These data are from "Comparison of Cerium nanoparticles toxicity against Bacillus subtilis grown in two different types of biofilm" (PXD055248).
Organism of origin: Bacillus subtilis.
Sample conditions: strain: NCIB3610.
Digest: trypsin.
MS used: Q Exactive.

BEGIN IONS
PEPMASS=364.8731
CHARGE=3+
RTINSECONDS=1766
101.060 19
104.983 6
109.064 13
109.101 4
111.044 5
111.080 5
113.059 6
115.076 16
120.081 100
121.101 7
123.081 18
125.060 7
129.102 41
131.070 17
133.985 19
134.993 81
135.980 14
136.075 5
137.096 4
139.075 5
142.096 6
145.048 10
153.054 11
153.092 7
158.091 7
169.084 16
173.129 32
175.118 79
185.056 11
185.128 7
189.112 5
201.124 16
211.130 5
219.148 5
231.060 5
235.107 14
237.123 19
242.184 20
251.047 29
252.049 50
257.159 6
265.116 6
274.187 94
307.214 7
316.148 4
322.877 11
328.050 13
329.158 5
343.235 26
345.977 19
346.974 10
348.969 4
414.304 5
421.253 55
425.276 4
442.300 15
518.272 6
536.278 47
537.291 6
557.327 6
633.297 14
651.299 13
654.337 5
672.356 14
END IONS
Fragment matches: y(1) = 175.12; y(2) = 274.19; y(3) = 421.25; y(3)²⁺ = 211.13; y(4) = 536.28; y(5) = 651.30; b(2) = 242.18; b(3) = 343.24; b(4) = 442.30; b(5) = 557.33; b(6) = 672.36; y(1)-NH3 = 158.09; y(2)-NH3 = 257.16; y(4)-H2O = 518.27; y(5)-H2O = 633.30; b(4)-NH3 = 425.28; b(6)-H2O = 654.34; a(4) = 414.30; internal-TV-CO = 173.13; internal-TV = 201.12; internal-DD = 231.06; internal-TVD = 316.15; Imm-F = 120.08
Peptide call: KLTVDDFVR, 0.99
Elemental formula: C49H81N13O15
Calculated mass: 1091.5975 Da
Share of listed intensity explained: 51%
Cleavages seen: 7 of 8
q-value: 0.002
Neutral mass: 1091.597 Da
Specificity: one end was not made by the enzyme